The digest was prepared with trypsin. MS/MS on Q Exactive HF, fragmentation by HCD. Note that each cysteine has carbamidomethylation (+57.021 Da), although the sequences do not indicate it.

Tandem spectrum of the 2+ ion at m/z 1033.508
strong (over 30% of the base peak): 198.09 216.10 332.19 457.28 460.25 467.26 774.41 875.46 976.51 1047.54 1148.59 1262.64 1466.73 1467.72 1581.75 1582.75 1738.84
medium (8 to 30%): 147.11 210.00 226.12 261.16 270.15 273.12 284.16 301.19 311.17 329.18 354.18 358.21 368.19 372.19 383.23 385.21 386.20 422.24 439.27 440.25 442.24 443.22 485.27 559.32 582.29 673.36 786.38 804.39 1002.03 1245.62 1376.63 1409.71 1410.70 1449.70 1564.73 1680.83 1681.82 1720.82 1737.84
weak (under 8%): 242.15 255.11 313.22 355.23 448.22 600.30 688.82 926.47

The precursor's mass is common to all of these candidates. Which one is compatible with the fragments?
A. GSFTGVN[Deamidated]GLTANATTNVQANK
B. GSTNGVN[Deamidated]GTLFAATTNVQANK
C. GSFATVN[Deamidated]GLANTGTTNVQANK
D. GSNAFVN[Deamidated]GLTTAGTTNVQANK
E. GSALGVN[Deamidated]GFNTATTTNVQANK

Option E.

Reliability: confident
Fragment assignments:
  147.11 y1
  198.09 b3-H2O
  216.10 b3
  242.15 internal ALG
  261.16 y2
  301.19 a4
  311.17 b4-H2O
  329.18 b4
  332.19 y3
  358.21 a5
  368.19 b5-H2O
  385.21 internal LGVN[Deamidated]
  386.20 b5
  442.24 y4-H2O
  443.22 y4-NH3
  457.28 a6
  460.25 y4
  467.26 b6-H2O
  485.27 b6
  559.32 y5
  582.29 b7-H2O
  600.30 b7
  673.36 y6
  774.41 y7
  786.38 b9-H2O
  804.39 b9
  875.46 y8
  976.51 y9
  1047.54 y10
  1148.59 y11
  1245.62 y12-NH3
  1262.64 y12
  1376.63 b15-NH3
  1409.71 y13
  1410.70 y13 iso1
  1449.70 y14-NH3
  1466.73 y14
  1467.72 y14 iso1
  1564.73 y15-NH3
  1581.75 y15
  1582.75 y15 iso1
  1680.83 y16
  1681.82 y16 iso1
  1720.82 y17-NH3
  1737.84 y17
  1738.84 y17 iso1